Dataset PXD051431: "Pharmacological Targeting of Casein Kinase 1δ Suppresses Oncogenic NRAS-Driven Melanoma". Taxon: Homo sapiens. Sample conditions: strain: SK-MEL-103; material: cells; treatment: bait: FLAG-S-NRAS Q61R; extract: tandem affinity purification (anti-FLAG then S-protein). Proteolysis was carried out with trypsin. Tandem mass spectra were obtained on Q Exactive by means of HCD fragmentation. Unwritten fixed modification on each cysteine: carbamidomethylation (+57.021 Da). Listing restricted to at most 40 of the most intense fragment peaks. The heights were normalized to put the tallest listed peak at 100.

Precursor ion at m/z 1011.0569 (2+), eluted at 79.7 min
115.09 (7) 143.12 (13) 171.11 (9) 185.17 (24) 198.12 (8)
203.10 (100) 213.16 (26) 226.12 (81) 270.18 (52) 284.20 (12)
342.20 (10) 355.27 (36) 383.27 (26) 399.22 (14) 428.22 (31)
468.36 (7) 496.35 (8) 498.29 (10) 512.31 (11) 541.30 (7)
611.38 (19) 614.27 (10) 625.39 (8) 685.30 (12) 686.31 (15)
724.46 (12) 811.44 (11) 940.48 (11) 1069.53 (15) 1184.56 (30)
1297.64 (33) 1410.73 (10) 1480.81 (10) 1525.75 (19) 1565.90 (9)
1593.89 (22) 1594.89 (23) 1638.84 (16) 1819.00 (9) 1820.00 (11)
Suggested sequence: LVGILDILDEENRLPQPS, probability 99%
Theoretical neutral mass: 2020.0841 Da
Intensity explained: 91%
Backbone bonds with an ion: 13 of 17
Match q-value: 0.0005
Protein match: Unconventional myosin-VI (MYO6, Q9UM54)
Residues: 522-539
Taxon: Homo sapiens
Peptide ends: one end was not made by the enzyme
Stretches of unproven order: L1-V2, N12-R13, P15-Q16, P17-S18
Ion assignments:
143.12,internal GI-CO
171.11,internal GI
185.17,a(2)
198.12,internal PQ-CO
203.10,y(2)
213.16,b(2)
226.12,internal PQ
270.18,b(3)
284.20,internal GIL
342.20,internal ILD
355.27,a(4)
383.27,b(4)
399.22,internal GILD
428.22,y(4)
468.36,a(5)
496.35,b(5)
541.30,y(5)
611.38,b(6)
724.46,b(7)
811.44,y(7)
940.48,y(8)
1069.53,y(9)
1184.56,y(10)
1297.64,y(11)
1410.73,y(12)
1480.81,b(13)
1525.75,y(13)
1565.90,a(14)
1593.89,b(14)
1594.89,b(14) 13C
1638.84,y(14)
1819.00,b(16)
1820.00,b(16) 13C